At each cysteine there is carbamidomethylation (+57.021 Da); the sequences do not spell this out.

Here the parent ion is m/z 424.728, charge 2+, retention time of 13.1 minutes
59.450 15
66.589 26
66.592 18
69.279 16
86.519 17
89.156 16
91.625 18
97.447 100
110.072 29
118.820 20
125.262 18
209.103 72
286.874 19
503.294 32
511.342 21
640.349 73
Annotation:
ion	m/z
imm(H)	110.072
b2	209.103
y4	503.294
y5	640.349
Match: AHHSQLR [40%]; or none of these [60%]
Neutral mass: 847.441 Da

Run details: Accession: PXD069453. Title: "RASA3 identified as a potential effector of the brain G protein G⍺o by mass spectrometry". The material is from Mus musculus. Conditions of this sample: material: whole brain lysate immunoprecipitate; treatment: anti-Gαo IP, GDP; dose: 100 µM nucleotide; extract: gel plug in-gel tryptic digest. Digested with trypsin. The measurements used Q Exactive Plus as the mass spectrometer and HCD for fragmentation.